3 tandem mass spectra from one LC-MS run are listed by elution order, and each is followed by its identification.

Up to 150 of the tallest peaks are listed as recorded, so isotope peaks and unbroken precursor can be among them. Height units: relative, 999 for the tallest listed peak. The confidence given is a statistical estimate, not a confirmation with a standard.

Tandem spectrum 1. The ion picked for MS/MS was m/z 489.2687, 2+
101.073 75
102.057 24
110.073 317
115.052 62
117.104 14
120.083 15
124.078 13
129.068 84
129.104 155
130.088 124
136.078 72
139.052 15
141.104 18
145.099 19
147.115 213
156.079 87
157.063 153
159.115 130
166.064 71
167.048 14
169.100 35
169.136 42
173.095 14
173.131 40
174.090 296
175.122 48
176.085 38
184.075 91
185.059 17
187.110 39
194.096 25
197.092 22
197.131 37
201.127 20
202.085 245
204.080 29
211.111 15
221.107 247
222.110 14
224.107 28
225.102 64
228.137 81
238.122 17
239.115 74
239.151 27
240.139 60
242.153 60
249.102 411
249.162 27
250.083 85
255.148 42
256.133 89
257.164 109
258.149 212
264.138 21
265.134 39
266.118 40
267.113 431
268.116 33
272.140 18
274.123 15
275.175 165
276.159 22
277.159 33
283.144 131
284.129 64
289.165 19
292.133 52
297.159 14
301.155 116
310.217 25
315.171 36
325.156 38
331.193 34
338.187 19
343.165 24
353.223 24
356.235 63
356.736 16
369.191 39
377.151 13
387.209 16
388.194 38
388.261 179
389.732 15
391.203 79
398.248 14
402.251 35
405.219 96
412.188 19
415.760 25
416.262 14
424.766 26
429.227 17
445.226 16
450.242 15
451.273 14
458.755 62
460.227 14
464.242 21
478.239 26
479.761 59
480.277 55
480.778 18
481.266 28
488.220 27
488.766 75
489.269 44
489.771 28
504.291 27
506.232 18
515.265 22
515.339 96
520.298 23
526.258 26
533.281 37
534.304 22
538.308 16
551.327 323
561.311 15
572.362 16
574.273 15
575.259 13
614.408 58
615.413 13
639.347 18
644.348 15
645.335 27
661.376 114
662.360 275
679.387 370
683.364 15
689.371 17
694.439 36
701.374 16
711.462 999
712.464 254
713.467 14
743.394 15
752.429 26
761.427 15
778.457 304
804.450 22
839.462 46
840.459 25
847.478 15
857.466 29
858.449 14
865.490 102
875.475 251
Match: HSIISYEK with an M+1 precursor, 85%
Explained peaks: E immonium (102.057), H immonium (110.073), y1-H2O (129.104), y1-NH3 (130.088), Y immonium (136.078), y1 (147.115), b2 (225.102), y2-H2O (258.149), y2 (276.159), b3 (338.187), b4 (451.273), parent-H2O++ (479.761), parent++ (488.766), parent++ iso1 (489.269), parent++ iso2 (489.771), b5-H2O (520.298), y4 (526.258), b5 (538.308), y5 (639.347), b6-H2O (683.364), b6 (701.374), y6 (752.429), y7 (839.462), y7 iso1 (840.459)

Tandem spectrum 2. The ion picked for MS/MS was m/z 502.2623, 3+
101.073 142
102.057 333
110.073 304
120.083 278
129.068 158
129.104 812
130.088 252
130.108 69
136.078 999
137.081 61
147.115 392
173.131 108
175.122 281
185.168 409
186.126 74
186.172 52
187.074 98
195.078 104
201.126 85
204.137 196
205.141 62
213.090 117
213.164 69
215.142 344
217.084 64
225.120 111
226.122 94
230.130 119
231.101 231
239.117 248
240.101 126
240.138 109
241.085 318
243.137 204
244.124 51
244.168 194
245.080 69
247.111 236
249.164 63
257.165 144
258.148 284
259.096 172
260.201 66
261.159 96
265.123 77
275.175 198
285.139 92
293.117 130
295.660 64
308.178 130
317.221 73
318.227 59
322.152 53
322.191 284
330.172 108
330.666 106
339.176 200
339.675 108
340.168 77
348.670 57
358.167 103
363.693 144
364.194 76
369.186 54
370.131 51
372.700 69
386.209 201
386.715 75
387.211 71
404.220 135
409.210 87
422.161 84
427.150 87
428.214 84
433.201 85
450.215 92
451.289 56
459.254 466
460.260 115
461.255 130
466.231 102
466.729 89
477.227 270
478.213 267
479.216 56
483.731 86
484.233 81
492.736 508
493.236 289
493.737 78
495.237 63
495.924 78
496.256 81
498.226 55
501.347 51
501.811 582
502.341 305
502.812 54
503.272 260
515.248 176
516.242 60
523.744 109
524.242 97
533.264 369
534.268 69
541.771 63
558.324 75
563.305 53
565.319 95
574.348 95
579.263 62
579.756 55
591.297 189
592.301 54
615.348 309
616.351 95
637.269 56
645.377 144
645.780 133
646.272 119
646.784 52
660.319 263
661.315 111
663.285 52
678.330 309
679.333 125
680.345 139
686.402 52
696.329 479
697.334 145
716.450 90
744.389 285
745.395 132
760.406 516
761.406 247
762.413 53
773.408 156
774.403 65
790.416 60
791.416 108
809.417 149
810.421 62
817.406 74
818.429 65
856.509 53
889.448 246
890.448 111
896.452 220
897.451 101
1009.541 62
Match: QQTHLSLYEEQK with an M+1 precursor, 99%
Explained peaks: a1 (101.073), E immonium (102.057), H immonium (110.073), y1-H2O (129.104), y1-NH3 (130.088), y1-H2O iso1 (130.108), Y immonium (136.078), Y immonium iso1 (137.081), y1 (147.115), b2-H2O (239.117), b2-NH3 (240.101), y2-H2O (257.165), y2-NH3 (258.148), y2 (275.175), b5-H2O++ (295.660), b6-H2O++ (339.176), b6-H2O++ iso1 (339.675), b3-H2O (340.168), y5++ (348.670), int(SLY) (364.194), y3-H2O (386.209), y3-H2O iso1 (387.211), y3 (404.220), int(YEE) (422.161), b4-H2O (477.227), b4-NH3 (478.213), b4-NH3 iso1 (479.216), int(SLYE) (493.236), b4 (495.237), parent-H2O+++ (495.924), parent-NH3+++ (496.256), y4-H2O (515.248), y4-NH3 (516.242), y4 (533.264), y4 iso1 (534.268), b9-H2O++ (541.771), b5-NH3 (591.297), b5-NH3 iso1 (592.301), b6-NH3 (678.330), b6-NH3 iso1 (679.333), y5 (696.329), y5 iso1 (697.334), b7-NH3 (791.416), y6 (809.417), y6 iso1 (810.421), y7 (896.452), y7 iso1 (897.451), y8 (1009.541)

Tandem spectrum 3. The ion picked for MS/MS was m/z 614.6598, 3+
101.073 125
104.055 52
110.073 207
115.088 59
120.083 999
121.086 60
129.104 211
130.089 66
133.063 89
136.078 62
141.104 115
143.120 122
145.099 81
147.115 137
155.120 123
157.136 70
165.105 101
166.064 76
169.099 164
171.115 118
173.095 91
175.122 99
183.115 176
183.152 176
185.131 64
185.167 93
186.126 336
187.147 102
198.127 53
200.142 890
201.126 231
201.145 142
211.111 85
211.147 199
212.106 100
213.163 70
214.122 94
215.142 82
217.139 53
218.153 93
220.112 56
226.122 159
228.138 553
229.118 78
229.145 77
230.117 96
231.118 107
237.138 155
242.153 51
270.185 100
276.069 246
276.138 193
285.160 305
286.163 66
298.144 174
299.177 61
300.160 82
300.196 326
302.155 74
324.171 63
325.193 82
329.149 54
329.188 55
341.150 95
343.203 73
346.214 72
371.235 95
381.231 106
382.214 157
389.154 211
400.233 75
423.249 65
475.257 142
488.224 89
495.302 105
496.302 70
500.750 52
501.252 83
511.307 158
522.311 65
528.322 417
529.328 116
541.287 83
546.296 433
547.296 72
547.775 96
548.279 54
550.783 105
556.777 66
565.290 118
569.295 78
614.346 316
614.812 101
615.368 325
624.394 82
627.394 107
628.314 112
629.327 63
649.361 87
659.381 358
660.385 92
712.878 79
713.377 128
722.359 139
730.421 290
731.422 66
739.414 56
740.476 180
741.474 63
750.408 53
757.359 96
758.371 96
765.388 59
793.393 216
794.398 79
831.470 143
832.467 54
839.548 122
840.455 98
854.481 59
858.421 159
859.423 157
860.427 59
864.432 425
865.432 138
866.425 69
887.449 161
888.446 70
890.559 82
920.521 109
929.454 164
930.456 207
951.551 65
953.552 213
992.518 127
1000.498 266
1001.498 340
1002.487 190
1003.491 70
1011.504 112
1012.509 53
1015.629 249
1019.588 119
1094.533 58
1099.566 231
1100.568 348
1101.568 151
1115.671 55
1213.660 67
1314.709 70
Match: DIAVHDAAAFTALAEQAK, 99%
Explained peaks: Q immonium (101.073), H immonium (110.073), F immonium (120.083), F immonium iso1 (121.086), y1-H2O (129.104), y1-NH3 (130.089), y1 (147.115), y2-H2O (200.142), a2 (201.126), y2-H2O iso1 (201.145), b2-H2O (211.111), int(AAA) (214.122), y2 (218.153), b3 (300.160), int(AEQ) (329.149), y3-NH3 (329.188), y3 (346.214), y4 (475.257), y5 (546.296), y5 iso1 (547.296), b11-H2O++ (547.775), b11-H2O++ iso1 (548.279), b11++ (556.777), y6 (659.381), y6 iso1 (660.385), y14-H2O++ (713.377), b7 (722.359), y7 (730.421), y7 iso1 (731.422), b8 (793.393), b8 iso1 (794.398), y8 (831.470), y8 iso1 (832.467), b9 (864.432), b9 iso1 (865.432), b10 (1011.504), b10 iso1 (1012.509), b11-H2O (1094.533)

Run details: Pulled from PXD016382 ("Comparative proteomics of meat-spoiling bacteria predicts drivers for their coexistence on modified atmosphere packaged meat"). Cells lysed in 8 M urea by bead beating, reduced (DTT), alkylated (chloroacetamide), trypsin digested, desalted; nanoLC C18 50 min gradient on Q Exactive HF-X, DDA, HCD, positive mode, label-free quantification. The sample: material: bacterial cells; medium: meat simulation medium; time: exponential growth phase. Proteolytic enzyme: trypsin. Mass spectrometer: Q Exactive HF-X. Fragmentation method: HCD.